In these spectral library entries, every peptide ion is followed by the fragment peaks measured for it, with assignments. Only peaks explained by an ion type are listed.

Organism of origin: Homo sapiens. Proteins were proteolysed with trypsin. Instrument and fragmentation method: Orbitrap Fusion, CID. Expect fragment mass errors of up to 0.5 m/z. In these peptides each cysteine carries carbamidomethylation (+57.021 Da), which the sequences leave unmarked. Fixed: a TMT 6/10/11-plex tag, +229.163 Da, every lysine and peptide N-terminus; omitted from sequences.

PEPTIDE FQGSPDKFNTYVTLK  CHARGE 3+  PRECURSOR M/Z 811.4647
376.32/23 (y1), 489.38/10 (y2), 590.38/16 (y3), 610.09/11 (b7^2+), 649.42/15 (b4), 683.49/14 (b8^2+), 689.61/21 (y4), 740.54/32 (b9^2+),
786.55/100 (y9^2+), 791.34/44 (b10^2+), 861.48/54 (b6), 872.80/18 (b11^2+), 922.09/35 (b12^2+)
Confidence: 0.99

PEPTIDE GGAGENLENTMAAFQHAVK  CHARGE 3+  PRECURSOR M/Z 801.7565
551.31/12 (y8^2+), 616.76/9 (y9^2+), 652.74/13 (b11^2+), 667.31/9 (y10^2+), 683.60/100 (y4), 688.22/36 (b12^2+), 715.26/42 (b6), 724.19/31 (y11^2+),
794.57/9 (y5-17), 811.45/18 (y5), 828.50/27 (b7), 902.26/10 (y14^2+), 929.79/69 (b16^2+), 957.19/53 (b8), 958.47/69 (y6), 965.41/91 (b17^2+),
1014.84/71 (b18^2+), 1029.40/27 (y7), 1030.82/23 (y17^2+), 1071.27/18 (b9), 1100.37/22 (y8), 1172.31/14 (b10), 1303.44/11 (b11), 1304.46/8 (b11 isotope),
1374.59/15 (b12), 1375.58/13 (b12 isotope), 1445.70/17 (b13), 1446.71/19 (y11), 1592.87/11 (b14), 1593.90/13 (b14 isotope), 1720.91/15 (b15), 1721.90/18 (b15 isotope)
Confidence: 0.99

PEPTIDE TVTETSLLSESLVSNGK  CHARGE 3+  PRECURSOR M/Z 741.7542
376.44/6 (y1), 433.53/22 (y2), 531.78/3 (y8^2+), 547.51/27 (y3), 581.75/17 (b9^2+), 616.43/5 (y4-18), 634.47/45 (y4), 635.53/11 (y4 isotope),
637.08/22 (b10-18^2+), 646.17/4 (b10^2+), 660.31/3 (b4), 680.83/41 (b11-18^2+), 689.69/16 (b11^2+), 716.43/10 (y5-17), 717.61/5 (y5-17 isotope), 733.43/20 (y5),
746.27/11 (b12^2+), 761.27/3 (b5), 795.91/100 (b13^2+), 830.38/11 (b6-18 or b14-18^2+), 839.40/35 (b14^2+), 924.80/24 (b16^2+)
Confidence: 0.99